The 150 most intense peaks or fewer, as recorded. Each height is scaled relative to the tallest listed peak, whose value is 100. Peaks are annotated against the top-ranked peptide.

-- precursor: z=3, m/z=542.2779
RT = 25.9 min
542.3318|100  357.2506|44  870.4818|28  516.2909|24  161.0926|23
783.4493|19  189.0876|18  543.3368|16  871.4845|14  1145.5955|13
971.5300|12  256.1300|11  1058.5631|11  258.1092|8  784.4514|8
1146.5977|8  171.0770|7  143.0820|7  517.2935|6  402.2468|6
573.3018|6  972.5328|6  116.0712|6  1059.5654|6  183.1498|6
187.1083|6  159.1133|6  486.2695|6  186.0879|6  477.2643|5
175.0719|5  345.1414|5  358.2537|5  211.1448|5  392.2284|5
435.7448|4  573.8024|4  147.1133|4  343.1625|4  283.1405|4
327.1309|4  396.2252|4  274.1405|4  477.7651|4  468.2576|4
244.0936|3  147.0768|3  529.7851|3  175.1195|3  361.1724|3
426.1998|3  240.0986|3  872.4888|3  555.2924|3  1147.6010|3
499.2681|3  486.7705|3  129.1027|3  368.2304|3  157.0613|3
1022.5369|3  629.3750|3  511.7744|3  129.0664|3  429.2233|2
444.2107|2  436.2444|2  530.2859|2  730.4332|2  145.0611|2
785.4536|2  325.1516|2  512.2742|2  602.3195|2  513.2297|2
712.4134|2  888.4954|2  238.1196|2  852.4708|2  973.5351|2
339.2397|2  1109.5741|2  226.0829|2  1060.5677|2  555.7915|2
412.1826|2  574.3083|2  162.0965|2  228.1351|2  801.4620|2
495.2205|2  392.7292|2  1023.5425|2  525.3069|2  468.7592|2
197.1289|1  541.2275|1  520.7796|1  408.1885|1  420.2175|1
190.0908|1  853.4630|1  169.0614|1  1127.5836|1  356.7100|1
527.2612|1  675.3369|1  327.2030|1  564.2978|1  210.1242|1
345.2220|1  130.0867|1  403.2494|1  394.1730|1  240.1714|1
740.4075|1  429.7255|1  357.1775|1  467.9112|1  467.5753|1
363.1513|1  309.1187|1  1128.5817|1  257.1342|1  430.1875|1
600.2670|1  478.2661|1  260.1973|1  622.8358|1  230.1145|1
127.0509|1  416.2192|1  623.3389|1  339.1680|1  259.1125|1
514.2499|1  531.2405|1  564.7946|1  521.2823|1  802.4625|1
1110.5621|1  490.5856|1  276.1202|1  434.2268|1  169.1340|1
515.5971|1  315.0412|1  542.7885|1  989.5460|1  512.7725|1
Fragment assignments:
147.08: internal SS-28
157.06: internal SS-18
159.11: internal SV-28
161.09: a2
162.10: a2 M+1
171.08: b2-18
175.07: internal SS
175.12: y1
187.11: internal SV
189.09: b2
190.09: b2 M+1
228.14: internal IN
256.13: internal SSV-18
257.13: internal SSV-18 M+1
258.11: b3-18
259.11: b3-18 M+1
274.14: internal SSV
276.12: b3
345.14: b4-18
345.22: y3
356.71: y7-18^2
361.17: internal SSSV
363.15: b4
392.23: y8-18^2
392.73: y8-18^2 M+1
402.25: y4
403.25: y4 M+1
435.74: y9-18^2
436.24: y9-18^2 M+1
444.21: b5-18
486.27: y10-18^2
486.77: y10-18^2 M+1
499.27: y5-17
516.29: y5
517.29: y5 M+1
529.79: y11-18^2
530.29: y11-18^2 M+1
531.24: b6-18
573.30: y12-18^2
573.80: y12-18^2 M+1
574.31: y12-18^2 M+2
622.84: y13-18^2
623.34: y13-18^2 M+1
629.38: y6
712.41: y7-18
783.45: y8-18
784.45: y8-18 M+1
785.45: y8-18 M+2
801.46: y8
802.46: y8 M+1
870.48: y9-18
871.48: y9-18 M+1
872.49: y9-18 M+2
888.50: y9
971.53: y10-18
972.53: y10-18 M+1
973.54: y10-18 M+2
989.55: y10
1058.56: y11-18
1059.57: y11-18 M+1
1060.57: y11-18 M+2
1145.60: y12-18
1146.60: y12-18 M+1
1147.60: y12-18 M+2
Proposed sequence: TSSSVSSTSATINGGLR, probability 99%
Elemental formula: C64H113N21O28
Backbone bonds with an ion: 11 of 16
Protein: Villin-like protein (VILL, O15195)

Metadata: In terms of species, the sample is from Homo sapiens. The enzyme used for digestion was trypsin. These are HCD spectra.